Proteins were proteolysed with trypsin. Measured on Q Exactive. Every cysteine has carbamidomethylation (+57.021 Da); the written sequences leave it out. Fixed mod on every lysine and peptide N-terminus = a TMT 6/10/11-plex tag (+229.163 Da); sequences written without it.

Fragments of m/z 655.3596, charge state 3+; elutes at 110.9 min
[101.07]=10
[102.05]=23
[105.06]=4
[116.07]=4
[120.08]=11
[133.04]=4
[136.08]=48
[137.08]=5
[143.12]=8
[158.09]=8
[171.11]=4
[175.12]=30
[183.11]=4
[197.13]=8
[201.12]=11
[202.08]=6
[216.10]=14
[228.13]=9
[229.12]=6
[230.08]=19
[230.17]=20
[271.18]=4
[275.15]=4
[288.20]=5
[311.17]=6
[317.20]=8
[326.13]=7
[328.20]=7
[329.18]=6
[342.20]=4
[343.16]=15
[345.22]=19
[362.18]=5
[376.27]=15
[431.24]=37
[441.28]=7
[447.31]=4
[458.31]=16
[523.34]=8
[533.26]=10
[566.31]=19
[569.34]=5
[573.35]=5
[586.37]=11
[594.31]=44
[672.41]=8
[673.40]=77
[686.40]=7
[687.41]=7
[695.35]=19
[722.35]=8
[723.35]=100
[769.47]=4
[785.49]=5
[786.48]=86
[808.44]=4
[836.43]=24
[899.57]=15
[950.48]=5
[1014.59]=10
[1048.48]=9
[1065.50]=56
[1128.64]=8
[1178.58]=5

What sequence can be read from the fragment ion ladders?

Precursor at m/z 655.3596 and 3+, hence neutral mass 1963.057 Da.

Starting from water plus a proton (19.018), the y series reads from the C-terminus:
y1 175.12: +156.10 = R
y2 288.20: +113.08 = L/I
y3 345.22: +57.02 = G
y4 458.31: +113.09 = L/I
y5 586.37: +128.06 = Q
y6 673.40: +87.03 = S
y7 786.48: +113.08 = L/I
y8 899.57: +113.09 = L/I
y9 1014.59: +115.02 = D
y10 1128.64: +114.05 = N
Beyond the last y ion, up to the whole peptide (MH+): 835.42 = residues not identified by this step

b ions in order from the N-terminus, measured from a proton (1.007):
b1 317.20: +316.19 = S with the terminal +229.16
b2 431.24: +114.04 = N
b3 594.31: +163.07 = Y
b4 723.35: +129.04 = E
b5 836.43: +113.08 = L/I
b6 950.48: +114.05 = N
b7 1065.50: +115.02 = D
b8 1178.58: +113.08 = L/I

The match is SNYELNDILSQLGIR (calculated mass 1963.058 Da). These steps cannot tell L from I.

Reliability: 99%
Assignments: 723.35 is b4 | 786.48 is y7 | 673.40 is y6 | 1065.50 is b7 | 136.08 is imm Y | 594.31 is b3 | 431.24 is b2 | 175.12 is y1 | 836.43 is b5 | 102.05 is imm E | 230.17 is tag ion | 566.31 is a3 | 230.08 is internal-ND | 345.22 is y3 | 695.35 is a4 | 458.31 is y4 | 343.16 is internal-LND | 899.57 is y8 | 216.10 is internal-SQ | 201.12 is internal-LS | 586.37 is y5 | 101.07 is imm Q | 1014.59 is y9 | 228.13 is internal-LN | 1048.48 is b7-NH3 | 158.09 is y1-NH3 | 1128.64 is y10 | 317.20 is b1 | 143.12 is internal-LG-CO | 441.28 is y4-NH3 | 328.20 is y3-NH3 | 229.12 is internal-DI | 311.17 is internal-LSQ-H2O | 202.08 is internal-ND-CO | 329.18 is internal-LSQ | 950.48 is b6 | 137.08 is imm Y+i | 1178.58 is b8 | 569.34 is y5-NH3 | 288.20 is y2 | 271.18 is y2-NH3 | 171.11 is internal-LG | 808.44 is a5 | 183.11 is internal-LS-H2O | 342.20 is internal-DIL
Apparently also in the isolation window: TELVLVNYIYFK (3+), giving 376.27 is y1 | 523.34 is y2 | 573.35 is b3 | 672.41 is b4 | 686.40 is y3 | 785.49 is b5